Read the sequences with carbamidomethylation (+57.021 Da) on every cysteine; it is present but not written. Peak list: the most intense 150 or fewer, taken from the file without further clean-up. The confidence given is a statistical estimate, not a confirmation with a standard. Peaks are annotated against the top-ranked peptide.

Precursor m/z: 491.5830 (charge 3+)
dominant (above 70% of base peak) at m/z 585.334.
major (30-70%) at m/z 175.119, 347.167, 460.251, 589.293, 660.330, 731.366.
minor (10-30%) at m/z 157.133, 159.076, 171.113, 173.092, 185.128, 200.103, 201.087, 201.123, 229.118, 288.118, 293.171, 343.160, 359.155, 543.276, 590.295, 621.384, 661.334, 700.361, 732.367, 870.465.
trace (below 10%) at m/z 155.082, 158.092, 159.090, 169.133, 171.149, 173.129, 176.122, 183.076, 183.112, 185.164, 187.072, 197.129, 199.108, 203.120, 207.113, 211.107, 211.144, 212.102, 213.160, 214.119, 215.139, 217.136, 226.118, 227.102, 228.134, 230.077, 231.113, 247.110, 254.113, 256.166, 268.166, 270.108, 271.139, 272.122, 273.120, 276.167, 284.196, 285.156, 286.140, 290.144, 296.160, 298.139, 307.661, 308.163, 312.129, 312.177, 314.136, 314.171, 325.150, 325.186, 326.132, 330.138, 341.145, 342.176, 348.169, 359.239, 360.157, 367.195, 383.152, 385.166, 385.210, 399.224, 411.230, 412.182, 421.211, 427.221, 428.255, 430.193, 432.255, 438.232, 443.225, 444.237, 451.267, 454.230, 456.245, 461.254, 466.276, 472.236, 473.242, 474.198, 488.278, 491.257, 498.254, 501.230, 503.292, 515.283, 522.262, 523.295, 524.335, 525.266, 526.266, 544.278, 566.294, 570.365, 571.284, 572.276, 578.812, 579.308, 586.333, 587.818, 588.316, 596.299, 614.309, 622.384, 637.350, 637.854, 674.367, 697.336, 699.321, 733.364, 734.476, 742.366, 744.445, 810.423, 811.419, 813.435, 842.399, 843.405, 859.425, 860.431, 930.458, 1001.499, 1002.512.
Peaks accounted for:
| m/z | ion |
|---|---|
| 175.119 | y1+ |
| 290.144 | y2+ |
| 347.167 | y3+ |
| 460.251 | y4+ |
| 589.293 | y5+ |
| 660.330 | y6+ |
| 731.366 | y7+ |
| 859.425 | y8+ |
| 930.458 | y9+ |
| 1001.499 | y10+ |
| 159.076 | b2+ |
| 288.118 | b3+ |
| 359.155 | b4+ |
| 472.236 | b5+ |
| 543.276 | b6+ |
| 614.309 | b7+ |
| 742.366 | b8+ |
| 158.092 | y1-NH3+ |
| 273.120 | y2-NH3+ |
| 330.138 | y3-NH3+ |
| 443.225 | y4-NH3+ |
| 571.284 | y5-H2O+ |
| 842.399 | y8-NH3+ |
| 421.211 | y8-H2O++ |
| 270.108 | b3-H2O+ |
| 341.145 | b4-H2O+ |
| 454.230 | b5-H2O+ |
| 525.266 | b6-H2O+ |
| 596.299 | b7-H2O+ |
| 515.283 | a6+ |
| 157.133 | int(AL-CO) |
| 173.092 | int(AE-CO) |
| 183.076 | int(AE-H2O) |
| 185.128 | int(AL) |
| 200.103 | int(AQ) |
| 201.087 | int(AE) |
| 254.113 | int(AEA-H2O) |
| 256.166 | int(ALA) |
| 271.139 | int(AAQ) |
| 272.122 | int(AEA) |
| 286.140 | int(IGD) |
| 296.160 | int(EAL-H2O) |
| 314.171 | int(EAL) |
| 342.176 | int(AAQA) |
| 385.210 | int(AEAL) |
| 176.122 | y1+ 13C |
| 348.169 | y3+ 13C |
| 360.157 | b4+ 13C |
| 461.254 | y4+ 13C |
| 473.242 | b5+ 13C |
| 544.278 | b6+ 13C |
| 590.295 | y5+ 13C |
| 661.334 | y6+ 13C |
| 732.367 | y7+ 13C |
| 843.405 | y8-NH3+ 13C |
| 860.431 | y8+ 13C |
Candidates, best first:
1) SAEALAAQAAEIGDR | 99%
Formula: C60H101N19O24; Matched intensity: 52%; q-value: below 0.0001; Protein's organism: Ruegeria pomeroyi; Stretches of unproven order: S1-A2
Probable second peptide in the scan: LGIDPEALR, charge 2, m/z 492.28; its peaks: b2+ 171.113, b3+ 284.196, y3+ 359.239, b4+ 399.224, y4+ 488.278, y5+ 585.334, y6+ 700.361, y8+ 870.465

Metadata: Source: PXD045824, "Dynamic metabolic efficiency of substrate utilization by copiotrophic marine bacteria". Species listed for the study: Alteromonas macleodii and Ruegeria pomeroyi DSS-3. Experimental condition: strain: DSS-3; material: cells; medium: acetate. Peptides were produced with trypsin as the protease. Analysis was carried out on Orbitrap Fusion.